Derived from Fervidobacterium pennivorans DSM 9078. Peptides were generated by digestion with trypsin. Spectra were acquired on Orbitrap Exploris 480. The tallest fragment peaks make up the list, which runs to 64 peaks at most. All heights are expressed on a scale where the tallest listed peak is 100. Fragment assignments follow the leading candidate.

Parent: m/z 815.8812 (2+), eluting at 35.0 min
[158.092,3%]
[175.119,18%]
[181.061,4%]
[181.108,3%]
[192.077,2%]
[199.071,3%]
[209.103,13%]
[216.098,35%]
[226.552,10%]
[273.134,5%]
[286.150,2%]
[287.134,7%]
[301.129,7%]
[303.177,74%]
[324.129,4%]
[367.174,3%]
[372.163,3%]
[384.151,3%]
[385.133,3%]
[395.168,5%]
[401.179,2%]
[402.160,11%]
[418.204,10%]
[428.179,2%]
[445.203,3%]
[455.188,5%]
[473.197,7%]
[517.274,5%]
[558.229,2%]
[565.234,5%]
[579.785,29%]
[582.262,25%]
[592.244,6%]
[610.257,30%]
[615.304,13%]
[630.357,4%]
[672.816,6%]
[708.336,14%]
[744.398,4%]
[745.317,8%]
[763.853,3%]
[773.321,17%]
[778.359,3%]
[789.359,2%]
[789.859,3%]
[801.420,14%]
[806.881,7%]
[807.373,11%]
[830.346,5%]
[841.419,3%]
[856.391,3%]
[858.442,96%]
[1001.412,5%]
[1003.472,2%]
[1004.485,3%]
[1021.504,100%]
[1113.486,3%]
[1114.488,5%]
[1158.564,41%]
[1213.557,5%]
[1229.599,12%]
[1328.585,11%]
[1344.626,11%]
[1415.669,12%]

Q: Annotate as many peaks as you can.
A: y1 +R = 175.119; y3 +GA = 303.177; y4 +D = 418.204; y5 +V = 517.274; y6 +L = 630.357; y7 +N = 744.398; y8 +G = 801.420; y9 +G = 858.442; y10 +Y = 1021.504; y11 +H = 1158.564; y11(2+) = 579.785; y12 +A = 1229.599; y12(2+) = 615.304; y13 +D = 1344.626; y13(2+) = 672.816; y14 +A = 1415.669; y14(2+) = 708.336; b2 +SQ = 216.098; b3 +A = 287.134; b4 +D = 402.160; b5 +A = 473.197; b6 +H = 610.257; b7 +Y = 773.321; b8 +G = 830.346; b10 +GN = 1001.412; b11 +L = 1114.488; b12 +V = 1213.557; b13 +D = 1328.585; y1-NH3 = 158.092; y3-NH3 = 286.150; y4-NH3 = 401.179; y9-NH3 = 841.419; y10-NH3 = 1004.485; y15-NH3(2+) = 763.853; b2-NH3 = 199.071; b4-H2O = 384.151; b4-NH3 = 385.133; b5-H2O = 455.188; b6-H2O = 592.244; a5 = 445.203; a6 = 582.262; prec-H2O(2+) = 806.881; prec-NH3(2+) = 807.373; internal-AH-CO = 181.108; internal-AH = 209.103; internal-HY-CO = 273.134; internal-HY = 301.129; internal-DAH = 324.129; internal-AHY = 372.163; internal-ADAH = 395.168

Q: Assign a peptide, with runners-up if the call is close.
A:
- SQADAHYGGNLVDGAR - 99%

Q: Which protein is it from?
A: Acyl-CoA hydrolase (Ferpe_0538, H9UAY3), residues 19 to 34.

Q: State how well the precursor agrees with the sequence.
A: Calculated m/z 815.8820 implies an error of -1.0 ppm.

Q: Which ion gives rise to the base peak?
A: m/z 1021.504 is due to y10, that is, the last 10 residues (YGGNLVDGAR), charge 1+.